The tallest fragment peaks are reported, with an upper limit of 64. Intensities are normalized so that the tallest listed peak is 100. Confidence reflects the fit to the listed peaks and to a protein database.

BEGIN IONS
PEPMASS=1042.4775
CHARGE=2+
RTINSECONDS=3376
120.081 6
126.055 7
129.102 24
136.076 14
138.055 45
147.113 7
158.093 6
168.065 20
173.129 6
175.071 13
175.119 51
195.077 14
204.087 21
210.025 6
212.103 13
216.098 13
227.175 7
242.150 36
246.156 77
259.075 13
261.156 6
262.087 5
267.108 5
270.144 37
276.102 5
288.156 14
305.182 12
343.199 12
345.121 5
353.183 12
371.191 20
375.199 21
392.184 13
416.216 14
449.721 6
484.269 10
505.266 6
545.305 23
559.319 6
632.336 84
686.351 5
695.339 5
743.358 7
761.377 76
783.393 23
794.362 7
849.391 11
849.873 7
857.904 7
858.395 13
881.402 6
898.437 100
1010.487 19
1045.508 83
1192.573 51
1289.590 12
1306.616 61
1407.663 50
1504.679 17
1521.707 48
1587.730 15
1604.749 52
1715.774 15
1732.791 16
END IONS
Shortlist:
1. SSIQM[+15.9949]NTNFFHESGLEAR [very high, 99%]
Modifications: oxidation on M5
Formula: C88H134N26O31S
Calculated monoisotopic mass: 2082.9429 Da
Precursor error: -1.2 ppm
Backbone bonds with an ion: 15 of 17
Precursor neutral mass: 2082.940 Da
Order not shown by the fragments: G14-L15
Labelled peaks:
120.081 → imm(F)
158.093 → y1-17
175.071 → b2
175.119 → y1
216.098 → int(NT)
242.150 → int(IQ)
246.156 → y2
262.087 → int(M[+15.9949]N)
267.108 → int(HE)
270.144 → b3-18
276.102 → int(QM[+15.9949])
288.156 → b3
371.191 → int(GLEA)
375.199 → y3
416.216 → b4
545.305 → y5
632.336 → y6
761.377 → y7
898.437 → y8
1045.508 → y9
1192.573 → y10
1289.590 → y11-17
1306.616 → y11
1407.663 → y12
1504.679 → y13-17
1521.707 → y13
1604.749 → y14-64

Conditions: Protease: trypsin. For these measurements the instrument was Q Exactive.